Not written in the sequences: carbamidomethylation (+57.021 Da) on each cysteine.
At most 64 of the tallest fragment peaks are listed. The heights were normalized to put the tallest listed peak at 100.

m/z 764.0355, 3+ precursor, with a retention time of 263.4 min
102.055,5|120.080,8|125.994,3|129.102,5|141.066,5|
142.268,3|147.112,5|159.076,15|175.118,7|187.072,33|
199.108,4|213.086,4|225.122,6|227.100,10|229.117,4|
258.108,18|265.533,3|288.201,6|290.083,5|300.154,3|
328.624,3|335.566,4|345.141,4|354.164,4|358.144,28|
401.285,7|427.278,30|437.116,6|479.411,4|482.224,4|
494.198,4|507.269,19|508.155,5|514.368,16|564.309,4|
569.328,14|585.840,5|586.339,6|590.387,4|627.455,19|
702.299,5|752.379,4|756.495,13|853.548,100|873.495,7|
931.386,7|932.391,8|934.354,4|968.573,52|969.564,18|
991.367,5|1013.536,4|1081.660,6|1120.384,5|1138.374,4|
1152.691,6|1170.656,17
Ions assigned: 853.55 = y7 | 968.57 = y8 | 187.07 = b2 | 427.28 = y7 2+ | 627.46 = y5 | 258.11 = b3 | 514.37 = y4 | 159.08 = a2 | 756.50 = y6 | 227.10 = internal-PE | 401.29 = y3 | 175.12 = y1 | 437.12 = internal-CEM[+15.9949] | 1152.69 = y10 | 1081.66 = y9 | 288.20 = y2 | 991.37 = b9 | 102.06 = imm E | 702.30 = b7 | 1120.38 = b10-H2O | 508.16 = internal-CEM[+15.9949]A | 345.14 = b4 | 213.09 = internal-DP | 199.11 = internal-PE-CO | 229.12 = internal-DL | 300.15 = internal-ALD
Suggested sequence: GEASEDLCEM[+15.9949]ALDPELLLLR
Estimated confidence: 0.99
Theoretical neutral mass: 2289.0869 Da | Explained intensity: 64% | Bond coverage: 15 of 19 | Species: Homo sapiens | Observed mass: 2289.085 Da | Residues the ladder does not order: G1-E2, E5-L7, C8-E9

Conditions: Organism: Homo sapiens. Sample conditions: fraction: 04. Cleavage enzyme: trypsin. The peptide ions were fragmented by HCD.